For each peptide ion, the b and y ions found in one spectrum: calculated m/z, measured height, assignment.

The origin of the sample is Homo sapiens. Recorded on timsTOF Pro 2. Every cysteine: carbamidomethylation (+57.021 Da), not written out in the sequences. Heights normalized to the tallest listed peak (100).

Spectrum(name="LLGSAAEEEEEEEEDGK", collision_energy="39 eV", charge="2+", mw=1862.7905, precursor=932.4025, peaks=[(1422.5391,48,"y12"),(1351.5020,46,"y11"),(1093.4167,12,"y9"),(1029.4735,26,"b10"),(964.3742,40,"y8"),(900.4309,77,"b9"),(835.3316,52,"y7"),(771.3883,60,"b8"),(706.2890,14,"y6"),(642.3457,100,"b7"),(577.2464,50,"y5"),(513.3031,69,"b6"),(448.2038,32,"y4"),(442.2660,26,"b5"),(371.2289,51,"b4"),(319.1612,78,"y3"),(284.1969,27,"b3"),(227.1754,48,"b2")])

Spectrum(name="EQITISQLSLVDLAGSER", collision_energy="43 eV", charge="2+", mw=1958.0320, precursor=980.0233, peaks=[(1374.7223,19,"y13"),(1287.6903,7,"y12"),(1212.6835,42,"b11"),(1159.6317,26,"y11"),(1046.5476,28,"y10"),(1000.5309,18,"b9"),(959.5156,14,"y9"),(913.4989,30,"b8"),(846.4316,17,"y8"),(800.4149,21,"b7"),(747.3632,43,"y7"),(672.3563,31,"b6"),(632.3362,14,"y6"),(585.3243,26,"b5"),(519.2521,19,"y5"),(472.2402,100,"b4"),(448.2150,56,"y4"),(391.1936,46,"y3"),(371.1925,33,"b3"),(304.1616,23,"y2"),(258.1085,31,"b2")])

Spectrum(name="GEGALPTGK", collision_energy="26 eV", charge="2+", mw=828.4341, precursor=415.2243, peaks=[(643.3774,81,"y7"),(515.3188,45,"y5"),(402.2347,31,"y4"),(305.1819,19,"y3"),(244.0928,77,"b3"),(204.1343,100,"y2")])

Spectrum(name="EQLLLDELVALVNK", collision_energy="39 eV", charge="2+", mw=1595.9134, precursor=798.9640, peaks=[(1226.7355,67,"y11"),(1113.6514,27,"y10"),(1000.5673,67,"y9"),(885.5404,58,"y8"),(756.4978,30,"y7"),(643.4138,32,"y6"),(544.3453,65,"y5"),(484.2766,62,"b4"),(473.3082,62,"y4"),(371.1925,100,"b3"),(360.2242,55,"y3")])

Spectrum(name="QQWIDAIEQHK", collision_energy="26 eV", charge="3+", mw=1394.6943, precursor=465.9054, peaks=[(953.5051,13,"y8"),(840.4210,49,"y7"),(725.3940,22,"y6"),(671.3148,5,"b5"),(654.3569,30,"y5"),(570.2958,16,"y9(2+)"),(556.2878,24,"b4"),(541.2729,100,"y4"),(477.2562,36,"y8(2+)"),(443.2037,37,"b3"),(420.7141,17,"y7(2+)"),(412.2303,6,"y3"),(363.2007,38,"y6(2+)"),(284.1717,28,"y2"),(257.1244,29,"b2")])

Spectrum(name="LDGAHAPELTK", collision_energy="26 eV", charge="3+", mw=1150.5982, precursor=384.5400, peaks=[(795.4359,18,"y7"),(791.3682,9,"b8"),(658.3770,56,"y6"),(587.3399,81,"y5"),(565.2729,8,"b6"),(519.7643,41,"y10(2+)"),(494.2358,21,"b5"),(490.2871,23,"y4"),(462.2509,100,"y9(2+)"),(433.7402,50,"y8(2+)"),(398.2216,81,"y7(2+)"),(361.2445,36,"y3"),(248.1605,43,"y2")])

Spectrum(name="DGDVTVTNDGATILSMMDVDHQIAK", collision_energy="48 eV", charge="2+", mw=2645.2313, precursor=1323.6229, peaks=[(1259.5750,45,"b13"),(1045.4432,45,"b11"),(925.4738,74,"y8"),(917.3847,43,"b9"),(810.4468,47,"y7"),(802.3577,57,"b8"),(711.3784,26,"y6"),(688.3148,47,"b7"),(596.3515,74,"y5"),(587.2672,51,"b6"),(488.1987,60,"b5"),(331.2340,45,"y3"),(288.0826,100,"b3")])

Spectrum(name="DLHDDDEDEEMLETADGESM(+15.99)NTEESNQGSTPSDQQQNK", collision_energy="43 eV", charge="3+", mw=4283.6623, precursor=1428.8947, peaks=[(1457.5374,20,"b12"),(1113.4642,41,"y20(2+)"),(1045.4908,21,"y9"),(996.4305,36,"y18(2+)"),(944.4432,18,"y8"),(760.3584,100,"y6"),(481.2041,39,"b4"),(389.2143,69,"y3")])